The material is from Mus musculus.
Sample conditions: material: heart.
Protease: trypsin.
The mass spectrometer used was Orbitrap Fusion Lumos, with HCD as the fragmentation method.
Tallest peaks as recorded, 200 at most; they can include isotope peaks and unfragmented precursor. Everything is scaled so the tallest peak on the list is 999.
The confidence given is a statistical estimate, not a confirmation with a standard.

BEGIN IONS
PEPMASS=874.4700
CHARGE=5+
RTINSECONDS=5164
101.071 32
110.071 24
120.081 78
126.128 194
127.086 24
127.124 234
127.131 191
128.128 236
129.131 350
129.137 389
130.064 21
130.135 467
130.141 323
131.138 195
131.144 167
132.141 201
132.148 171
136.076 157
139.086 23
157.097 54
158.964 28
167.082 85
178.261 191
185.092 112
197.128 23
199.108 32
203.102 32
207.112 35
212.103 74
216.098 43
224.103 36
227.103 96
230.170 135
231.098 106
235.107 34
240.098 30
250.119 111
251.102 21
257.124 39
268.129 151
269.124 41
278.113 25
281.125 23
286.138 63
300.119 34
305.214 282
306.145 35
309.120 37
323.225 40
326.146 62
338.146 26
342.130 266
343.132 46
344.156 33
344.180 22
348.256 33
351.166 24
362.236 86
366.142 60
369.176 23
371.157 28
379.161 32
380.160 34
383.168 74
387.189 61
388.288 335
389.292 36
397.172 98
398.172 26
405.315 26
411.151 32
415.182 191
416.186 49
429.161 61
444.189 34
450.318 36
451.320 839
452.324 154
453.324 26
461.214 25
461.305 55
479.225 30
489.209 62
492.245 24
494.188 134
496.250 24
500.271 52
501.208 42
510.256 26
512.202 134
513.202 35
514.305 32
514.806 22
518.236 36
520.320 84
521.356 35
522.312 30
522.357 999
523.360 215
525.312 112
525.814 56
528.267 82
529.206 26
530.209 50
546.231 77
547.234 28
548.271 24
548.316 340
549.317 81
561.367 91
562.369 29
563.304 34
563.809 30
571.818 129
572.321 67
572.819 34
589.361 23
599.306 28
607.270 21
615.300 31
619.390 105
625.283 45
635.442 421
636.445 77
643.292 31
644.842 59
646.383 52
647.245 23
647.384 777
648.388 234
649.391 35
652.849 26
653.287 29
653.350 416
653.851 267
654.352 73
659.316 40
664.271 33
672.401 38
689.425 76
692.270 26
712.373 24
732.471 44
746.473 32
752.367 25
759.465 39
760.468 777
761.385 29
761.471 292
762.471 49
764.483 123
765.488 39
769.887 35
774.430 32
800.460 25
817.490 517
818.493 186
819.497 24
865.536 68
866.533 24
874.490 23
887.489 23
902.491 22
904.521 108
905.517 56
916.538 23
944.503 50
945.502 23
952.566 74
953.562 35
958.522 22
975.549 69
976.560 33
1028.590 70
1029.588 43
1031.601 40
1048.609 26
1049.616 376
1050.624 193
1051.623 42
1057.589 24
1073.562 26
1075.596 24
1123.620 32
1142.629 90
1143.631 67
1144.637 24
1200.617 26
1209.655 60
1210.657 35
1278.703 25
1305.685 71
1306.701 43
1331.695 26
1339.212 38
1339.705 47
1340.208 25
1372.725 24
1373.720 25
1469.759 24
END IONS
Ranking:
1) (tmtpro)-GWVLGPNNYYSFASQQQK(tmtpro)PEDSTIPSTELAK(tmtpro) (99%)
Explained intensity: 74% | Bond coverage: 16 of 30 | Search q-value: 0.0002 | Measured neutral mass: 4367.314 Da
Peak assignments:
- 101.07: immonium Q
- 120.08: immonium F
- 126.13: reporter ion
- 127.12: reporter ion
- 127.13: reporter ion
- 128.13: reporter ion
- 129.13: reporter ion
- 129.14: reporter ion
- 130.14: reporter ion
- 130.14: reporter ion
- 131.14: reporter ion
- 131.14: reporter ion
- 132.14: reporter ion
- 132.15: reporter ion
- 136.08: immonium Y
- 157.10: int. PS-CO
- 167.08: int. PS-H2O
- 185.09: int. PS
- 199.11: int. PE-CO
- 203.10: int. TE-CO
- 207.11: int. SF-CO
- 212.10: int. PN
- 216.10: int. SQ
- 227.10: int. PE
- 231.10: int. TE
- 235.11: int. SF
- 250.12: int. NY-CO
- 251.10: int. YS
- 257.12: int. QQ
- 268.13: int. PST-H2O
- 269.12: int. GPN
- 278.11: int. NY
- 286.14: int. PST
- 305.21: tag ion
- 306.15: int. SFA
- 326.15: int. PNN
- 342.13: int. PED
- 343.13: int. PED isotope
- 344.16: int. SQQ
- 344.18: int. TEL
- 362.24: b1+
- 380.16: int. YSF-H2O
- 383.17: int. GPNN
- 398.17: int. YSF
- 415.18: int. PSTE
- 416.19: int. PSTE isotope
- 429.16: int. PEDS
- 451.32: y1+
- 452.32: y1+ isotope
- 453.32: y1+ 2nd isotope
- 489.21: int. PNNY
- 520.32: a2+
- 522.36: y2+
- 523.36: y2+ isotope
- 525.31: y7++
- 525.81: y7++ isotope
- 528.27: int. PSTEL
- 530.21: int. PEDST
- 548.32: b2+
- 549.32: b2+ isotope
- 561.37: int. QK(tmtpro)
- 562.37: int. QK(tmtpro) isotope
- 599.31: int. PSTELA
- 619.39: a3+
- 635.44: y3+
- 636.45: y3+ isotope
- 643.29: int. PEDSTI
- 647.38: b3+
- 648.39: b3+ isotope
- 649.39: b3+ 2nd isotope
- 689.43: int. QQK(tmtpro)
- 732.47: a4+
- 746.47: y4-H2O+
- 760.47: b4+
- 761.47: b4+ isotope
- 762.47: b4+ 2nd isotope
- 764.48: y4+
- 765.49: y4+ isotope
- 774.43: int. K(tmtpro)PED
- 817.49: b5+
- 818.49: b5+ isotope
- 819.50: b5+ 2nd isotope
- 865.54: y5+
- 866.53: y5+ isotope
- 952.57: y6+
- 953.56: y6+ isotope
- 1028.59: b7+
- 1029.59: b7+ isotope
- 1031.60: y7-H2O+
- 1049.62: y7+
- 1050.62: y7+ isotope
- 1051.62: y7+ 2nd isotope
- 1142.63: b8+
- 1143.63: b8+ isotope
- 1144.64: b8+ 2nd isotope
- 1305.69: b9+
- 1339.21: b18++
- 1339.71: b18++ isotope
- 1340.21: b18++ 2nd isotope